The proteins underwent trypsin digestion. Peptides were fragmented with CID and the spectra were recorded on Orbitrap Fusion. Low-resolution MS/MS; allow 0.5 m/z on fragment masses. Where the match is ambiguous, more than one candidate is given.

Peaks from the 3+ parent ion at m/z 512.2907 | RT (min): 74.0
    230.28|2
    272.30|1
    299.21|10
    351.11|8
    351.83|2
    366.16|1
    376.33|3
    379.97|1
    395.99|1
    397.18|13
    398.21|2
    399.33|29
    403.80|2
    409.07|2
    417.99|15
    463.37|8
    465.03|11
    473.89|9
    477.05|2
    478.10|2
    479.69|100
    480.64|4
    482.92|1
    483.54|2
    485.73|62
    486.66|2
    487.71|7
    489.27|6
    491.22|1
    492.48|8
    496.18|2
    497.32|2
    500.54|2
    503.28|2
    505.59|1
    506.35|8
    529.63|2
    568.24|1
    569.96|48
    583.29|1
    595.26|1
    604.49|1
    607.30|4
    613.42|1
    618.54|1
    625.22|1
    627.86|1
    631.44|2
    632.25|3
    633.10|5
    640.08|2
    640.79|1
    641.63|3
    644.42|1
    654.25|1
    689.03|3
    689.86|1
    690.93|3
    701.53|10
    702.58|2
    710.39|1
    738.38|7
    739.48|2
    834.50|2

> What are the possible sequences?
(+229.16)-S(+79.97)PLMPAK(+229.16)PR
Certainty: very strong, 99%

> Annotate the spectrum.
397.18 is b1 | 398.21 is b1 isotope | 399.33 is y5 2+ | 417.99 is b5 2+ | 465.03 is y6 2+ | 479.69 is parent-H3PO4 3+ | 569.96 is y8 2+ | 607.30 is b3 | 738.38 is b4 | 739.48 is b4 isotope

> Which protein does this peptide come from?
Myelin-associated oligodendrocyte basic protein (Mobp, Q9D2P8), residues 98 to 106.